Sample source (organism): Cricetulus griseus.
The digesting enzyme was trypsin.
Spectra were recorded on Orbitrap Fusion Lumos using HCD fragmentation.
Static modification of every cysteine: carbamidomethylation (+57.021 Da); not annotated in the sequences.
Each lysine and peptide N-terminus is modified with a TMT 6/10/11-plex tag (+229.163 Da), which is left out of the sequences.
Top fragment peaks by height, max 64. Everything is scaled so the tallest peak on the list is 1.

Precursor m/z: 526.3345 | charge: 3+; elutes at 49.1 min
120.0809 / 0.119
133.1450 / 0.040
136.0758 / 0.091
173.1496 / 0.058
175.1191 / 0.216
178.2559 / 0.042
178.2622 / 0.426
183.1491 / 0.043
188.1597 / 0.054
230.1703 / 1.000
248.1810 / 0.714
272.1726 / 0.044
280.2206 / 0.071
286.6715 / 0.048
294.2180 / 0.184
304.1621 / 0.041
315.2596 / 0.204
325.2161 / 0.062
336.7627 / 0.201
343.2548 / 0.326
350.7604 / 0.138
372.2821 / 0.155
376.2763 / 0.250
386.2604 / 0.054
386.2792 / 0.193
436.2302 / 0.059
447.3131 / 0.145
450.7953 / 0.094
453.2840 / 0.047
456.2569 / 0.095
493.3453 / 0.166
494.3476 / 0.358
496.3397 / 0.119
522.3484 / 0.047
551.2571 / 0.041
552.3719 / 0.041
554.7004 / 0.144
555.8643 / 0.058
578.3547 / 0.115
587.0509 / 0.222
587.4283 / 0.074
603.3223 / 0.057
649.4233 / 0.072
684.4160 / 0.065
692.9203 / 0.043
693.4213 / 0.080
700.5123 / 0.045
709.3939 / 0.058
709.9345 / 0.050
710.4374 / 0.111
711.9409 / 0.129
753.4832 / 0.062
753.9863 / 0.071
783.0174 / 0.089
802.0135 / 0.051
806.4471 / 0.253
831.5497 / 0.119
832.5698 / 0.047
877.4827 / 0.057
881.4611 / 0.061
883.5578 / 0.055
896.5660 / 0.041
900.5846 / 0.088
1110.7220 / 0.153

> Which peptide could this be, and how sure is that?
KIAPMMAK (0.99)

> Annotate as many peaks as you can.
| m/z | ion |
|---|---|
| 230.1703 | tag ion |
| 806.4471 | y5 |
| 376.2763 | y1 |
| 386.2792 | b3^2+ |
| 294.2180 | b1^2+ |
| 447.3131 | y2 |
| 350.7604 | b2^2+ |
| 578.3547 | y3 |
| 587.4283 | b1 |
| 709.3939 | y4 |
| 877.4827 | y6 |
| 700.5123 | b2 |

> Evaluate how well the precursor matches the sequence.
Theory gives m/z 526.3344; the error is then +0.2 ppm.